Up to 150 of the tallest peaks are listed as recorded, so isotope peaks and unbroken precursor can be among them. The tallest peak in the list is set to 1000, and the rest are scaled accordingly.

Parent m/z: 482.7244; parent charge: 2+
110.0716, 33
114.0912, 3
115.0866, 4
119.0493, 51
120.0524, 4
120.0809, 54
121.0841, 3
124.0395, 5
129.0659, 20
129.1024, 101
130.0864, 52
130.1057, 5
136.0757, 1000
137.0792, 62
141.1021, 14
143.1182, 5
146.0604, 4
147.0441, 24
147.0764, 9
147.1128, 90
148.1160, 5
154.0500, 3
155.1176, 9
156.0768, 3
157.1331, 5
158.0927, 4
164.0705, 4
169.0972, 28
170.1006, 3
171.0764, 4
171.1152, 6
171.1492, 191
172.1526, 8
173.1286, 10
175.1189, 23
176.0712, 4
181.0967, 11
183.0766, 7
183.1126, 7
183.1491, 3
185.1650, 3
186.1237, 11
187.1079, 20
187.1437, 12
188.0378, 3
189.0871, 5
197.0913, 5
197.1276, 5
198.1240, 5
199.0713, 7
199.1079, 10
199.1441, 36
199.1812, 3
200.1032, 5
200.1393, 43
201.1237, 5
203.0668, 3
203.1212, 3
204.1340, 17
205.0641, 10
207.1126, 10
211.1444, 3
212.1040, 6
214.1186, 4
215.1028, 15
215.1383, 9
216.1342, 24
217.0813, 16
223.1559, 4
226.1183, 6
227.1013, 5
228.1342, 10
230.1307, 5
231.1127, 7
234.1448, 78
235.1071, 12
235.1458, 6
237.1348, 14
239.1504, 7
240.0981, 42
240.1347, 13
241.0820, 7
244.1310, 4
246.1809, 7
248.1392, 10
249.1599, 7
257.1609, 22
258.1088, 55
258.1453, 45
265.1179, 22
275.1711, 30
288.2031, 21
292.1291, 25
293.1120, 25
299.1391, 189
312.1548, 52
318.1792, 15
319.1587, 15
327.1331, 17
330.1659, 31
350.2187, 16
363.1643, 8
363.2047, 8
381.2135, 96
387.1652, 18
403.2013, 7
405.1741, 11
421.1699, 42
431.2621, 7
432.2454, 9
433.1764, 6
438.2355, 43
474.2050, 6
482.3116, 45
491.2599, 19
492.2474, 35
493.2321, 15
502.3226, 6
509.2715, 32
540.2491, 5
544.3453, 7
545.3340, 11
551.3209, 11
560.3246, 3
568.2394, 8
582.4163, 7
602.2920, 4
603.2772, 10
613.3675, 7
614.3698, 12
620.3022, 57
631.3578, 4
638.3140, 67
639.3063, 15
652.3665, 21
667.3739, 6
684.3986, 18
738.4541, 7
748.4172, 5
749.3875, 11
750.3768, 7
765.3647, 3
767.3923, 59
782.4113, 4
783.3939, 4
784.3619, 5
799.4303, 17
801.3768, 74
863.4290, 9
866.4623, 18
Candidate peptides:
  YYEQFSK - confident, 99%
Modified residues: none
Formula: C46H61N9O14
Calculated mass: 963.4338 Da
Measured neutral mass: 963.434 Da
Stretches of unproven order: none
Peak annotations: 147.1128: y1, 234.1448: y2, 381.2135: y3, 509.2715: y4, 638.3140: y5, 801.3768: y6, 327.1331: b2, 129.1024: y1-H2O, 130.0864: y1-NH3, 216.1342: y2-H2O, 363.2047: y3-H2O, 491.2599: y4-H2O, 492.2474: y4-NH3, 620.3022: y5-H2O, 299.1391: a2, 207.1126: int(FS-CO), 235.1071: int(FS), 240.0981: int(EQ-H2O), 258.1088: int(EQ), 265.1179: int(YE-CO), 293.1120: int(YE), 363.1643: int(QFS), 387.1652: int(EQF-H2O), 405.1741: int(EQF), 421.1699: int(YEQ), 568.2394: int(YEQF), 120.0809: F immonium, 136.0757: Y immonium, 121.0841: F immonium M+1, 130.1057: y1-H2O M+1, 137.0792: Y immonium M+1, 148.1160: y1 M+1, 235.1458: y2 M+1

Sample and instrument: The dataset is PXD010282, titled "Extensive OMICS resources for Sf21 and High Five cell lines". Species in the dataset: Spodoptera frugiperda and Trichoplusia ni. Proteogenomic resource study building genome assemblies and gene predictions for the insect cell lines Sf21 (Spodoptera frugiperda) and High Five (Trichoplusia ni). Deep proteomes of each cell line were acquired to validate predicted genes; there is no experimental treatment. The sample: strain: Sf21; material: cells; extract: tryptic peptides, high pH reversed-phase prefractionated; method: MaxQuant Andromeda peak list, HCD FTMS. Proteins were subjected to digestion with trypsin. The peak lists were processed by MaxQuant, which moves fragments of known charge to their 1+ m/z.